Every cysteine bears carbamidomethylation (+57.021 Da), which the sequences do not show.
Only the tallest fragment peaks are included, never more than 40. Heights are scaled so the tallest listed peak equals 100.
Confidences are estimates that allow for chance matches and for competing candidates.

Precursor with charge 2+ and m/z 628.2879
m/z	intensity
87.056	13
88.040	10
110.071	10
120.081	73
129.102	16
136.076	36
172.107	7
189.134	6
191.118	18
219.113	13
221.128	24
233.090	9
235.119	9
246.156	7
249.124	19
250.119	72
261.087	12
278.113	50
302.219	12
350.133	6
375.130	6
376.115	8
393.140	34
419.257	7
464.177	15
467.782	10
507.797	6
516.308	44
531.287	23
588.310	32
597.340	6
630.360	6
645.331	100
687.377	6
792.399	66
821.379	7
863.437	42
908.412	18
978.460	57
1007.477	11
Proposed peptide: NYDAFGGPSTGR[Methyl] (near certain, 99%)
Formula: C54H78N16O19
Monoisotopic mass: 1254.5629 Da
Precursor error: -1.3 ppm
Matched intensity: 76%
Bonds covered: 8 of 11
Source protein: DBIRD complex subunit ZNF326 (ZNF326, Q5BKZ1)
Protein positions: 189-200
Taxon: Homo sapiens
Ion assignments:
- y7+, 645.331
- immonium F, 120.081
- a2+, 250.119
- y8+, 792.399
- y10+, 978.460
- b2+, 278.113
- y9+, 863.437
- immonium Y, 136.076
- b3+, 393.140
- y6+, 588.310
- y5+, 531.287
- int. AF-CO, 191.118
- b4+, 464.177
- int. AF, 219.113
- a1+, 87.056
- b2-NH3+, 261.087
- immonium D, 88.040
- b3-NH3+, 376.115
- y2+, 246.156
- y1-NH3+, 172.107
- int. YDA, 350.133
- b3-H2O+, 375.130
- y1+, 189.134

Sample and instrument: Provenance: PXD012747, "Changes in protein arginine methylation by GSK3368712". Sample: Homo sapiens. The protein sample was treated with trypsin for digestion. Frag. method: HCD.